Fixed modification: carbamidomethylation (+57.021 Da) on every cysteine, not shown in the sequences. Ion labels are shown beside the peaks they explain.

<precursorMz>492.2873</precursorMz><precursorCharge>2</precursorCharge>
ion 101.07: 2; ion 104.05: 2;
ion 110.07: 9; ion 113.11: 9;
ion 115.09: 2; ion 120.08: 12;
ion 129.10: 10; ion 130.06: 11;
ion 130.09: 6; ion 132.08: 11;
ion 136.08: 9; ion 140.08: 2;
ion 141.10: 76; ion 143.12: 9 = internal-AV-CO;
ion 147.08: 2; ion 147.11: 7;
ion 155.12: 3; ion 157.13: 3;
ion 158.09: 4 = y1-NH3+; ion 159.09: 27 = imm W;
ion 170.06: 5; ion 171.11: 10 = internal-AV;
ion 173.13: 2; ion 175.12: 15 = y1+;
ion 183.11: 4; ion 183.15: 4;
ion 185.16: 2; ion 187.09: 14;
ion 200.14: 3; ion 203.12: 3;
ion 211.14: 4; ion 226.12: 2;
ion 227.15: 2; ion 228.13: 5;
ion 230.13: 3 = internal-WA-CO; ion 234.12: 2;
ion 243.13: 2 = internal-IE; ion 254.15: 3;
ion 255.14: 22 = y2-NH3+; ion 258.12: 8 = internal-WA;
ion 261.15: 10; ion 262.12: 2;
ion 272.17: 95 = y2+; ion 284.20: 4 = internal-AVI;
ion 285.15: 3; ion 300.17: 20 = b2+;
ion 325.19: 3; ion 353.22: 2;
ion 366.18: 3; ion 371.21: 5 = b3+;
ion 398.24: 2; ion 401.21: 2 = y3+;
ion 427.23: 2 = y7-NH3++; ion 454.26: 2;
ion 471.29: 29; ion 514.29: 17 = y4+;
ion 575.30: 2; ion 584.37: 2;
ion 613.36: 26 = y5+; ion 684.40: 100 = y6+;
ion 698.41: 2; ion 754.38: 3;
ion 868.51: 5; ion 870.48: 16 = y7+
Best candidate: IWAVIEPR
Estimated confidence: 99%
Alternatives: nothing close
Modified residues: none
Mass error: +0.0 ppm
Share of listed intensity explained: 57%
Bonds covered: 7 of 7
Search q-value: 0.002
Neutral mass: 982.560 Da
Order not fixed by the main ion series: none

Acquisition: Cleaved with trypsin. Source instrument: Q Exactive. Note that fragments of known charge are reported as if singly charged.